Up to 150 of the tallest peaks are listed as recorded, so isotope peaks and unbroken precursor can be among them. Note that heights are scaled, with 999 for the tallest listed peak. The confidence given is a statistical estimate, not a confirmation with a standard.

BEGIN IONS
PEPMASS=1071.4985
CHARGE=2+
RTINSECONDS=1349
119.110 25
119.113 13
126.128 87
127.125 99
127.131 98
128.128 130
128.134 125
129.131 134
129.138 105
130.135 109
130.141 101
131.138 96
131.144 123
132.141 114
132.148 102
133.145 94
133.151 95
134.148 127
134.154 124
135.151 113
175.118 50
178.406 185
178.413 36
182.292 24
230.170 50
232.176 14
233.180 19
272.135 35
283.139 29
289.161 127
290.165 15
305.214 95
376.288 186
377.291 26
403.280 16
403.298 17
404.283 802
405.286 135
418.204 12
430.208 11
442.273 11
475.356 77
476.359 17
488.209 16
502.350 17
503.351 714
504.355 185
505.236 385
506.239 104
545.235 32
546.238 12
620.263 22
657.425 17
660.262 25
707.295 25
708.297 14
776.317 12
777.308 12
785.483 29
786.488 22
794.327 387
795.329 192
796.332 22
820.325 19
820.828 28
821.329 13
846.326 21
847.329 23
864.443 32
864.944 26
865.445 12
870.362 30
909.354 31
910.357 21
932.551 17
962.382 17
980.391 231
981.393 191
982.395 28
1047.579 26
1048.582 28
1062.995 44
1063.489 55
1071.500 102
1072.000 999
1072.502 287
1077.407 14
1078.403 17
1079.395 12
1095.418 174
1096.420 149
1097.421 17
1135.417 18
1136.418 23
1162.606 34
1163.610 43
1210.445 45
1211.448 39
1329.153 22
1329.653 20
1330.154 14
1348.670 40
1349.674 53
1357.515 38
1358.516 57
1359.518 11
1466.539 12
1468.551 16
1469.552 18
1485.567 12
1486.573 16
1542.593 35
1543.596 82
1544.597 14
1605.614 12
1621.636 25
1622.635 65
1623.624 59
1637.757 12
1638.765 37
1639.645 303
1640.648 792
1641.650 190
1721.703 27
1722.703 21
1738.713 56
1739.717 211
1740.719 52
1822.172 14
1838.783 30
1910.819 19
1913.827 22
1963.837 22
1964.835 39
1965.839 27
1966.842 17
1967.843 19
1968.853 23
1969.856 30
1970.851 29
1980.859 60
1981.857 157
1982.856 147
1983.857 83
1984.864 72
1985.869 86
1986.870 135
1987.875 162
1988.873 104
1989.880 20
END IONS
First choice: [TMTpro]-VVPGQFDDADSSDSENR (prob. 99%)
Monoisotopic mass: 2140.9834 Da
Error: -0.4 ppm
Matched intensity: 62%
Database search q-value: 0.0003
Protein match: Serine/threonine-protein kinase RIO1 (RIOK1, Q9BRS2)
Protein positions: 11-27
Organism: Homo sapiens
Ions assigned: 126.128 = reporter, 127.125 = reporter, 127.131 = reporter, 128.128 = reporter, 128.134 = reporter, 129.131 = reporter, 129.138 = reporter, 130.135 = reporter, 130.141 = reporter, 131.138 = reporter, 131.144 = reporter, 132.141 = reporter, 132.148 = reporter, 133.145 = reporter, 133.151 = reporter, 134.148 = reporter, 134.154 = reporter, 135.151 = reporter, 175.118 = y1, 272.135 = y2-NH3, 283.139 = internal PGQ, 289.161 = y2, 290.165 = y2 iso1, 305.214 = whole tag, 376.288 = a1, 377.291 = a1 iso1, 404.283 = b1, 405.286 = b1 iso1, 418.204 = y3, 430.208 = internal PGQF, 475.356 = a2, 476.359 = a2 iso1, 488.209 = y4-NH3, 503.351 = b2, 504.355 = b2 iso1, 505.236 = y4, 506.239 = y4 iso1, 545.235 = internal PGQFD, 546.238 = internal PGQFD iso1, 620.263 = y5, 657.425 = b4, 660.262 = internal PGQFDD, 707.295 = y6, 708.297 = y6 iso1, 776.317 = y7-H2O, 777.308 = y7-NH3, 785.483 = b5, 786.488 = b5 iso1, 794.327 = y7, 795.329 = y7 iso1, 796.332 = y7 iso2, 820.325 = y15++, 820.828 = y15++ iso1, 821.329 = y15++ iso2, 909.354 = y8, 910.357 = y8 iso1, 932.551 = b6, 962.382 = y9-H2O, 980.391 = y9, 981.393 = y9 iso1, 982.395 = y9 iso2, 1047.579 = b7, 1048.582 = b7 iso1, 1062.995 = p-NH3++, 1063.489 = p-NH3++ iso1, 1071.500 = p++, 1077.407 = y10-H2O, 1078.403 = y10-H2O iso1, 1095.418 = y10, 1096.420 = y10 iso1, 1097.421 = y10 iso2, 1162.606 = b8, 1163.610 = b8 iso1, 1210.445 = y11, 1211.448 = y11 iso1, 1348.670 = b10, 1349.674 = b10 iso1, 1357.515 = y12, 1358.516 = y12 iso1, 1359.518 = y12 iso2, 1468.551 = y13-NH3, 1469.552 = y13-NH3 iso1, 1485.567 = y13, 1486.573 = y13 iso1, 1542.593 = y14, 1621.636 = y15-H2O, 1637.757 = b13, 1639.645 = y15, 1738.713 = y16

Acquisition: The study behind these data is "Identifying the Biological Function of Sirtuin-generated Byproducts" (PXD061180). In terms of species, the sample is from Homo sapiens. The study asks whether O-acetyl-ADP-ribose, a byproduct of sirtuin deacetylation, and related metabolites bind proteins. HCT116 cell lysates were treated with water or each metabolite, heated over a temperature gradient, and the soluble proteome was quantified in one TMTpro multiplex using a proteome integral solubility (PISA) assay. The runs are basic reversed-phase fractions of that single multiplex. Experimental condition: strain: HCT116; material: cell lysate; extract: soluble fraction after 48-58 °C heat gradient; multiplexed treatments: water control, O-acetyl-ADP-ribose, ADP-ribose, nicotinamide, NAD, AMP (1 mM each). The peptides come from proteins digested with trypsin. Instrument: Orbitrap Fusion Lumos (fragmentation by HCD).